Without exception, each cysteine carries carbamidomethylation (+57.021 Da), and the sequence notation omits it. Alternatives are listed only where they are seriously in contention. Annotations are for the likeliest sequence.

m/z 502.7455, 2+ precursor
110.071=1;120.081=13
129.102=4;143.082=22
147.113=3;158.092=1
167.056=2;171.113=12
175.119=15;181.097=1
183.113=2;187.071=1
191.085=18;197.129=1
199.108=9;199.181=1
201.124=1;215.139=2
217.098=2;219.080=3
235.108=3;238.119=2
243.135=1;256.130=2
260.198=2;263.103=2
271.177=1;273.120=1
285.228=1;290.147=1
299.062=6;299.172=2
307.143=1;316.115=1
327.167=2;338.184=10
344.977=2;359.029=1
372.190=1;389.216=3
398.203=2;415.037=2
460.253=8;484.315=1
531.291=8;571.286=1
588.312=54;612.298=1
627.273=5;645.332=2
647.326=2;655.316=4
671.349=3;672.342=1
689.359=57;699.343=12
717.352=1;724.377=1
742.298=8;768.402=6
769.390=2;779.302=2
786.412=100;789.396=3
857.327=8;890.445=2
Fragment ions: y1 175.12 | y2 290.15 | y3 389.22 | y4 460.25 | y5 531.29 | y6 588.31 | y7 689.36 | y8 786.41 | b2 219.08 | y1-NH3 158.09 | y2-NH3 273.12 | y3-NH3 372.19 | y6-NH3 571.29 | y7-H2O 671.35 | y8-H2O 768.40 | y8-NH3 769.39 | a2 191.09 | internal-AA 143.08 | internal-AV 171.11 | internal-PT-H2O 181.10 | internal-PT 199.11 | internal-PTG-H2O 238.12 | internal-PTG 256.13 | internal-GAAV 299.17 | internal-PTGA 327.17 | internal-PTGAA 398.20
Interpretation: SMPTGAAVDR, firm
Modifications: none
Molecular formula: C40H69N13O15S
Matched intensity: 74%
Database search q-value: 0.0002
Source protein: Alpha-D-phosphohexomutase alpha/beta/alpha domain-containing protein (g.40272, A0A1B6EU53)
Location: 54-63
Residues the ladder does not order: S1-M2

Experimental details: Recorded for this sample: organism: Cuerna striata; material: spermatostyles (pooled from several males); extract: SDS-PAGE gel slice, in-gel tryptic digest; fraction: gel slice 2. Enzymatic digestion was performed using trypsin. Instrument | Orbitrap Fusion Lumos.